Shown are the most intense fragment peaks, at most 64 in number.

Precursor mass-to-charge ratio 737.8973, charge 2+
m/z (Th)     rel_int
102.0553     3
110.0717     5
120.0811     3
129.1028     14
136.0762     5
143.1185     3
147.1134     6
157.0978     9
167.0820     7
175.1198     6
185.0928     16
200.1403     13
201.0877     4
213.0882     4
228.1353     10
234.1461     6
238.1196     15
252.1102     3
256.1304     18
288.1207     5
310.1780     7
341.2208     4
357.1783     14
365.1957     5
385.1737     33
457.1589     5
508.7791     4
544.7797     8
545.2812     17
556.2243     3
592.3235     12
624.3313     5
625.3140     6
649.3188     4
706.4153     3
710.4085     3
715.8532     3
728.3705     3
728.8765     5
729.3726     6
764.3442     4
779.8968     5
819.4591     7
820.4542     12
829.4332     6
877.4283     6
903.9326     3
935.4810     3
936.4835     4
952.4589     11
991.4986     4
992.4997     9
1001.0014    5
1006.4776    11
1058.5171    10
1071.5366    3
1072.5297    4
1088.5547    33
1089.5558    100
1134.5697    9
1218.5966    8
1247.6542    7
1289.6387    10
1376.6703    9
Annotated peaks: 147.1134 y1 +K, 234.1461 y2 +S, 649.3188 y6, 764.3442 y7 +D, 877.4283 y8 +L, 1006.4776 y9 +E, 1134.5697 y10 +K, 1247.6542 y11 +L, 624.3313 y11++, 228.1353 b2 +NI, 341.2208 b3 +L, 129.1028 y1-H2O, 200.1403 a2, 102.0553 immonium E
Possible sequences:
#1 NILKELDQTADSK [99%]
Chemical formula: C62H107N17O24
Theoretical neutral mass: 1473.7675 Da
Mass error: +8.5 ppm
Matched intensity: 17%
Protein match: ATP/GTP-binding site motif A (P-loop):PUA domain:Queuine/other tRNA-ribosyltransferase:Uncharacterized domain 2 (MMP1595, Q6LWV9)
Organism: Methanococcus maripaludis
Order taken from the database: N1-I2, Q8-D11

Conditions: Species listed for the study: Nitratidesulfovibrio vulgaris str. Hildenborough and Methanococcus maripaludis S2. Recorded for this sample: material: whole cells; medium: CCMA medium, anaerobic, 37 °C; time: stationary phase. Digestion of the proteins employed trypsin. Measured on Orbitrap Exploris 480 (HCD).